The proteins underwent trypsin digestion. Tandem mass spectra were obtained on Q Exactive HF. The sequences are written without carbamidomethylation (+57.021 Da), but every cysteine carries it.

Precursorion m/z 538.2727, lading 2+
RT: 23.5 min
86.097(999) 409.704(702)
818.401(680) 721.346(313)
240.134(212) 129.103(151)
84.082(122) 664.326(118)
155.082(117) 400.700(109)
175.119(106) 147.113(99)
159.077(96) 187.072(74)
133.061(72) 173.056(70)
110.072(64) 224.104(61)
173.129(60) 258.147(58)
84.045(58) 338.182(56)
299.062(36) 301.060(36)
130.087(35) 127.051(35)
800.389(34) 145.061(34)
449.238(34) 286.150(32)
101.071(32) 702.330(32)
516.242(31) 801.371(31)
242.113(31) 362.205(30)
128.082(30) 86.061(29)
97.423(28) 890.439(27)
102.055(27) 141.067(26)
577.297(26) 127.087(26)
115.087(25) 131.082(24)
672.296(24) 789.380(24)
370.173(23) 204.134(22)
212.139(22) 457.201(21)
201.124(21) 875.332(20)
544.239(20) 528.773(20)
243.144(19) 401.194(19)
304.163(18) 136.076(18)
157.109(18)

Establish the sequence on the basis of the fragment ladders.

In neutral form, the 2+ precursor at m/z 538.2727 has a mass of 1074.531 Da.

Beginning at water plus a proton (19.018), read the y ions from the C-terminus:
y1 147.113: +128.095 = K
y3 362.205: +215.092 = perhaps N + T, or Q + S (order unknown)
y4 449.238: +87.033 = S
y5 577.297: +128.059 = Q
y6 664.326: +87.029 = S
y7 721.346: +57.020 = G
y8 818.401: +97.055 = P
Step from the last y ion to MH+: 257.14 = perhaps E + K, or R + T (order unknown)

b series, read from the N-terminus, beginning at a proton (1.007):
b2 145.061: +144.054 = perhaps G + S (order unknown)
b3 258.147: +113.086 = L/I
b ion 801.371: +543.224 = a gap, not read here
Delta (MH+ - H2O - last b): 256.16 = perhaps K + Q (order unknown)

The complement of y 362.205 lies 87.03 from b 801.371: S
The complement of y 147.113 lies 128.06 from b 801.371: Q

These steps get as far as <144.054>LPGSQSSQK, leaving the gaps open. Any L could be I.

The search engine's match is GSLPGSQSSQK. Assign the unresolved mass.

144.054: GS, 144.053 by calculation
The whole peptide comes to 1074.531 Da, against 1074.531 measured.

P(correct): 99%
Matched peaks:
86.10 imm(L/I)
409.70 y8^2+
818.40 y8
721.35 y7
240.13 b3-18
129.10 y1-18
84.08 imm(K-17)
664.33 y6
155.08 int(PG)
400.70 y8-18^2+
147.11 y1
224.10 int(PGS-18)
173.13 int(SL-28)
258.15 b3
84.05 imm(Q-17)
130.09 y1-17
127.05 b2-18
800.39 y8-18
145.06 b2
449.24 y4
101.07 imm(Q)
801.37 b9
242.11 int(PGS)
362.21 y3
577.30 y5
127.09 int(PG-28)
370.17 int(PGSQ)
201.12 int(SL)
544.24 int(PGSQSS)
401.19 y8-17^2+